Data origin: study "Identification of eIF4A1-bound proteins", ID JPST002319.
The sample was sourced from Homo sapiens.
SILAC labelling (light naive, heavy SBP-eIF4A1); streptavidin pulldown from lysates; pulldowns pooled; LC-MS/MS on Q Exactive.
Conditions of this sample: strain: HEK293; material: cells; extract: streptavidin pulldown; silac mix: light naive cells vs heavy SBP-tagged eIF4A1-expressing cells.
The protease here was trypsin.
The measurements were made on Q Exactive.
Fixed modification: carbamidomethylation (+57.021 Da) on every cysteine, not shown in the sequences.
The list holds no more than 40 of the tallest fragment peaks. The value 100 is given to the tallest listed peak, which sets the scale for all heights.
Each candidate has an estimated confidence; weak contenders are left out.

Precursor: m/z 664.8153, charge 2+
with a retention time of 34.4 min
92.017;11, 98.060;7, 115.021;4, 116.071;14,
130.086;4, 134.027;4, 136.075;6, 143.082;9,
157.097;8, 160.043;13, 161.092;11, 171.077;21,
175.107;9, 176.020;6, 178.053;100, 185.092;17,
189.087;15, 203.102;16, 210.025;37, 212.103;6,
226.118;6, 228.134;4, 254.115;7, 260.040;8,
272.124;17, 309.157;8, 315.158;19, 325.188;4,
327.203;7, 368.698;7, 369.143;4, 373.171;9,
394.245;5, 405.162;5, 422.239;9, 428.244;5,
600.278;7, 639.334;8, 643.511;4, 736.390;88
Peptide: STTTSDPPNICK[+8.0142] - fairly high, 85%
Modified residues: a heavy SILAC label on K12; Formula: C47[13C]6H89N13[15N]2O22S; Share of listed intensity explained: 41%; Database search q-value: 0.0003; Measured neutral mass: 1327.616 Da; Order not fixed by the main ion series: S1-T2, T3-D6, P8-N9, C11-K12
Assigned peaks:
315.158: y2 +CK[+8.0142]
428.244: y3 +I
639.334: y5 +PN
736.390: y6 +P
368.698: y6++
189.087: b2 +ST
171.077: b2-H2O
272.124: b3-H2O
373.171: b4-H2O
161.092: a2
309.157: int(PPN)
325.188: int(PNI)
405.162: int(TTSD)
422.239: int(PPNI)